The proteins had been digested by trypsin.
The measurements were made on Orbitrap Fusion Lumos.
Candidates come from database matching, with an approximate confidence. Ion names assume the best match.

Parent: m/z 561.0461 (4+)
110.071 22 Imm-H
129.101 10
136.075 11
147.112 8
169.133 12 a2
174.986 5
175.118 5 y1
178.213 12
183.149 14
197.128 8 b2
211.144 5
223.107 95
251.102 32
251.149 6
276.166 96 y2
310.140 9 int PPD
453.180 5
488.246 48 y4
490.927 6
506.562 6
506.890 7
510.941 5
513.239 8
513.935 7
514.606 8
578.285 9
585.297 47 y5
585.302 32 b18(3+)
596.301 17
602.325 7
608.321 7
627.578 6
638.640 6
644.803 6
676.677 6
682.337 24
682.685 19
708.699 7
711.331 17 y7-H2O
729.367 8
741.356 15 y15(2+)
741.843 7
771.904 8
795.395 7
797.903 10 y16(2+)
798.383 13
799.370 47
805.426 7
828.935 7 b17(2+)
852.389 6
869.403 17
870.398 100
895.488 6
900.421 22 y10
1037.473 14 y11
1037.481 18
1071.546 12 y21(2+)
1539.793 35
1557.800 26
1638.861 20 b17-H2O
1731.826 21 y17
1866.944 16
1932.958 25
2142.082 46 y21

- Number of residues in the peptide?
  22 residues in total.

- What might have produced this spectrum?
  VPLSLHLGHHLHGGGGSPPDTR
Assignment confidence: 99%

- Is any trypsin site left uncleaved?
  The peptide contains none.

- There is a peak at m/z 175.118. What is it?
  The annotation at m/z 175.118 is y1, which stands for the last residue (R), charge 1+.